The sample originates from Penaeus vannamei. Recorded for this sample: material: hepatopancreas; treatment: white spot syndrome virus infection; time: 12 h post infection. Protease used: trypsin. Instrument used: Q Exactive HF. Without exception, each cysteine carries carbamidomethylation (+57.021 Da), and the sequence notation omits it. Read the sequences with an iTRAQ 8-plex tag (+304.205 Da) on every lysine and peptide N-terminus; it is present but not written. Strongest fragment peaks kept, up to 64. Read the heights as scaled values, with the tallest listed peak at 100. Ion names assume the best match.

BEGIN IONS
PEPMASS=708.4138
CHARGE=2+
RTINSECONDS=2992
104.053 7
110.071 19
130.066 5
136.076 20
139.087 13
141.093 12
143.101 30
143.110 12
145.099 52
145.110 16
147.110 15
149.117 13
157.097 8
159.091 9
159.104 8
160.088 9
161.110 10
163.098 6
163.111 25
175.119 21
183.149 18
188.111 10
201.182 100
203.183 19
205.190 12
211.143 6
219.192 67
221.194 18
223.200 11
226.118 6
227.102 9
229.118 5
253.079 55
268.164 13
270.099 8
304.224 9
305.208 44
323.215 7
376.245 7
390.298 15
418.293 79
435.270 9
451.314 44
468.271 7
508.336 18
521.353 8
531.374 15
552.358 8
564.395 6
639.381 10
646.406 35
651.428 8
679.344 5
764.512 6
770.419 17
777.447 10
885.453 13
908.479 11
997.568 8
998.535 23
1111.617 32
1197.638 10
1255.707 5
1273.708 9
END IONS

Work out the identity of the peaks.
y1 at 451.314 | y2 at 508.336 | y3 at 639.381 | y4 at 770.419 | y5 at 885.453 | y6 at 998.535 | b1 at 418.293 | b2 at 531.374 | b3 at 646.406 | b4 at 777.447 | b5 at 908.479 | a1 at 390.298 | imm(M) at 104.053

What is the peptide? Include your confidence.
{"ILDMMGK": "99%"}

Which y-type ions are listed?
y1, y2, y3, y4, y5 and y6.

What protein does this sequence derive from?
Rheb (A0A345ZD41), residues 102 to 108 (shared; other genes: 1).